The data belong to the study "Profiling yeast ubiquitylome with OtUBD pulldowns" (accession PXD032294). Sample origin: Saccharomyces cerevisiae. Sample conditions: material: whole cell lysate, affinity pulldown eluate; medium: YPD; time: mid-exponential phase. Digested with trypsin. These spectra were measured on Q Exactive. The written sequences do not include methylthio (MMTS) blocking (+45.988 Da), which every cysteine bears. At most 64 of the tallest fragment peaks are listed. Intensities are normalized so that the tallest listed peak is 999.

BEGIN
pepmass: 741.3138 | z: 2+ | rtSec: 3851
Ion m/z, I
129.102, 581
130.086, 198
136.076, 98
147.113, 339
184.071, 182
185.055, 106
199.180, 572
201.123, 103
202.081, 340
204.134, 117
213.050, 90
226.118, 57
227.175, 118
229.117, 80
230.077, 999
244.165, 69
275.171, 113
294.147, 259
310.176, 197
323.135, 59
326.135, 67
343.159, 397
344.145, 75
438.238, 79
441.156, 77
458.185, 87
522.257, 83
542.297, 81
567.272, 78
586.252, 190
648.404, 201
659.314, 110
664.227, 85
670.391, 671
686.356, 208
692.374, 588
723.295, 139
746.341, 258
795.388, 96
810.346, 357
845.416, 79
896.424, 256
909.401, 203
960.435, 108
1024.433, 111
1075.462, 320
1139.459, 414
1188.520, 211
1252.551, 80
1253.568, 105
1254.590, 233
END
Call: NDLDDVSHYEM(ox)K
Conf.: 99%
Other candidates: none
Modifications: oxidation on M11 | Elemental formula: C61H92N16O25S | Theoretical neutral mass: 1480.6140 Da | Bond coverage: 8 of 11 | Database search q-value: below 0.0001 | Taxon: Saccharomyces cerevisiae | Neutral mass: 1480.613 Da
Peak assignments:
y1-H2O 129.10
y1-NH3 130.09
immonium Y 136.08
y1 147.11
int(DL-CO) 201.12
a2 202.08
b2-NH3 213.05
int(DL) 229.12
b2 230.08
y2 294.15
b3-NH3 326.14
b3 343.16
int(DLD) 344.15
b4-NH3 441.16
b4 458.19
y4-CH4SO 522.26
y4 586.25
y5-CH4SO 659.31
y6-CH4SO 746.34
y6 810.35
y7-CH4SO 845.42
y7 909.40
y8-CH4SO 960.44
y8 1024.43
y9-CH4SO 1075.46
y9 1139.46
y10 1252.55